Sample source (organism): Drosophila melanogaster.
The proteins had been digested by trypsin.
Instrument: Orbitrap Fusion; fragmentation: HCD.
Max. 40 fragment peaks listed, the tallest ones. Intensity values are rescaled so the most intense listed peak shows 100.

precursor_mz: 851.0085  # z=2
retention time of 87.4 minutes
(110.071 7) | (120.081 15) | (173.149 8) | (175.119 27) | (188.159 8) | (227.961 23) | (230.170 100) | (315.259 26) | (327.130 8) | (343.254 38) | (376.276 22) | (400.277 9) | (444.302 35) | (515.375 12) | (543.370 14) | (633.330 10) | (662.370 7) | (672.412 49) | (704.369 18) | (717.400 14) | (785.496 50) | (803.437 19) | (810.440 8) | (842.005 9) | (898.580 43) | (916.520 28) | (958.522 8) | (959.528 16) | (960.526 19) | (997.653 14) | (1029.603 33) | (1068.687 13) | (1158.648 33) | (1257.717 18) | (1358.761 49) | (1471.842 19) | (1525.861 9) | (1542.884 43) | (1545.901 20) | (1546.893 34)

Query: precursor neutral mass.
It comes to 1700.002 Da, via (m/z − 1.00728) × 2.

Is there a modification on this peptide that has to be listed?
Yes. To report: a TMT 6/10/11-plex tag on the N-terminus.

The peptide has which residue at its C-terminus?
Arginine [R].

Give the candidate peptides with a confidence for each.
{"(tmt)-LTVELLVASSQVGR": "very high"}

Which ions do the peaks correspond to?
175.119 is y1, 633.330 is y6, 704.369 is y7, 803.437 is y8, 916.520 is y9, 1029.603 is y10, 1158.648 is y11, 1257.717 is y12, 1358.761 is y13, 343.254 is b1, 444.302 is b2, 543.370 is b3, 672.412 is b4, 785.496 is b5, 898.580 is b6, 997.653 is b7, 1068.687 is b8, 315.259 is a1, 515.375 is a3, 842.005 is parent-H2O++, 230.170 is whole tag

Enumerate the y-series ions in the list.
y1, y6, y7, y8, y9, y10, y11, y12 and y13.

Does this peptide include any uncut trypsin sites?
No.

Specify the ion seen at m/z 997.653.
m/z 997.653 is labelled b7, which refers to the first 7 residues (LTVELLV), charge 1+.

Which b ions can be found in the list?
b1, b2, b3, b4, b5, b6, b7 and b8.